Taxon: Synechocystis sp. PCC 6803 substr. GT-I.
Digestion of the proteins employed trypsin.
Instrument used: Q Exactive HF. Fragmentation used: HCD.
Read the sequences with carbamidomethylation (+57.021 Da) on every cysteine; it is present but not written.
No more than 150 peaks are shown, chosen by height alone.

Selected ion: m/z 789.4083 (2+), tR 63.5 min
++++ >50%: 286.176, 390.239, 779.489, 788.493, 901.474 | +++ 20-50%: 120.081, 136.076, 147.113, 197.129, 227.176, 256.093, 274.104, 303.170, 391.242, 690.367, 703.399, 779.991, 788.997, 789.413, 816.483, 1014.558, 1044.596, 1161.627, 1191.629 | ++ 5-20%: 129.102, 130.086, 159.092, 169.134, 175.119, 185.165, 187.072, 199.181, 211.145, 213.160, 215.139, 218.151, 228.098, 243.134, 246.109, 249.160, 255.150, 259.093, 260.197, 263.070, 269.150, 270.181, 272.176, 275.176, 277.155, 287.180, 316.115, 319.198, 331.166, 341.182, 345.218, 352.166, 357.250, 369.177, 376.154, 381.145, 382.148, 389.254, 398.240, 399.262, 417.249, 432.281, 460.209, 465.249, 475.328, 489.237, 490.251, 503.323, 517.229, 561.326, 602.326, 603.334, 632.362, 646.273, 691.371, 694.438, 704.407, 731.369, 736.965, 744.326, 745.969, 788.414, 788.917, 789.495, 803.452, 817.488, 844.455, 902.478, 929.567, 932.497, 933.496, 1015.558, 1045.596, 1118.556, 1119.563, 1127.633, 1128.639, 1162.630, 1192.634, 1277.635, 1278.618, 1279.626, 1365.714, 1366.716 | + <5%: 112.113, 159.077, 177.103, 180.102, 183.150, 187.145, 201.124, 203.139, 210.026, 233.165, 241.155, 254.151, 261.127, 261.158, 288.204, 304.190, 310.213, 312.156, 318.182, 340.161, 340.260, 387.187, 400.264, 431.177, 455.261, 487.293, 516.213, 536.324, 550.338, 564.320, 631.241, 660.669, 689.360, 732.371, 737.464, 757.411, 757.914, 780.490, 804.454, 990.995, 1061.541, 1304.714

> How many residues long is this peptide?
15 residues long.

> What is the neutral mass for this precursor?
1576.802 Da, where the mass equals 2 times (m/z − 1.00728).

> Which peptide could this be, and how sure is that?
DGTIM[Oxidation]DLLAAEITAK
Conf.: 99%

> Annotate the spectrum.
286.18 is int ITA, 703.40 is y7, 274.10 is b3, 816.48 is y8, 1044.60 is y10, 1191.63 is y11, 256.09 is b3-H2O, 789.41 is prec++, 147.11 is y1, 1127.63 is y11-CH4SO, 319.20 is y3, 632.36 is y6, 1192.63 is y11 13C, 929.57 is y9, 376.15 is int IM[Oxidation]D, 287.18 is int ITA 13C, 129.10 is y1-H2O, 369.18 is b4-H2O, 1045.60 is y10 13C, 561.33 is y5, 704.41 is y7 13C, 817.49 is y8 13C, 1128.64 is y11-CH4SO 13C, 130.09 is y1-NH3, 432.28 is y4, 246.11 is a3, 218.15 is y2, 744.33 is b7-H2O, 489.24 is int IM[Oxidation]DL, 631.24 is b6-H2O, 516.21 is b5-H2O, 1304.71 is y12, 387.19 is b4, 757.41 is prec-CH4SO++, 201.12 is y2-NH3, 757.91 is prec-CH4SO++ 13C

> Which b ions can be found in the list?
b3 and b4.